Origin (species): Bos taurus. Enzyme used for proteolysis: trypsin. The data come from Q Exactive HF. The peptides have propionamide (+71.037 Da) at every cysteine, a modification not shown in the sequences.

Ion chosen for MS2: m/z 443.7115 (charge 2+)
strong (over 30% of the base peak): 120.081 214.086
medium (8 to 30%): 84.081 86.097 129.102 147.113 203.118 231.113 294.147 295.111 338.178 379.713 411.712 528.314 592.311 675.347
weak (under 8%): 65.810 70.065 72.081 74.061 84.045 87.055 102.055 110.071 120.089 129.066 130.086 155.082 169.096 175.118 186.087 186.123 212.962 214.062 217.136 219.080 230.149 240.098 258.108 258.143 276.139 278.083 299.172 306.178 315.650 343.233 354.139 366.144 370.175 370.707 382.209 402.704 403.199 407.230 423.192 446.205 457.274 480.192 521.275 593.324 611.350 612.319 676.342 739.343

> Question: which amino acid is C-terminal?
Lysine [K].

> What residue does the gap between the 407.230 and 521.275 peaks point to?
Gap: 114.045 | Match: asparagine (N) | Residue mass: 114.043

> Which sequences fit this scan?
FM[Oxidation]ANLM[Oxidation]K
Confidence in the match: almost certain

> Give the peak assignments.
imm K-NH3 at 84.081, imm L/I at 86.097, imm N at 87.055, imm F at 120.081, y1-H2O at 129.102, y1-NH3 at 130.086, y1 at 147.113, internal AN at 186.087, internal M[Oxidation]A at 219.080, y2-CH4SO at 230.149, b2-CH4SO at 231.113, y2-H2O at 276.139, y2 at 294.147, b2 at 295.111, internal ANL at 299.172, y6-CH4SO^2 at 338.178, y3-CH4SO at 343.233, b3 at 366.144, y6^2 at 370.175, y3 at 407.230, parent-CH4SO^2 at 411.712, internal M[Oxidation]ANL at 446.205, y4-CH4SO at 457.274, b4 at 480.192, y4 at 521.275, y5-CH4SO at 528.314, y5 at 592.311, y6-CH4SO at 675.347, y6 at 739.343

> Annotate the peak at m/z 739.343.
The ion observed at m/z 739.343 is y6. It represents the last 6 residues (MANLMK), charge 1+.

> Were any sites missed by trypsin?
No site was missed.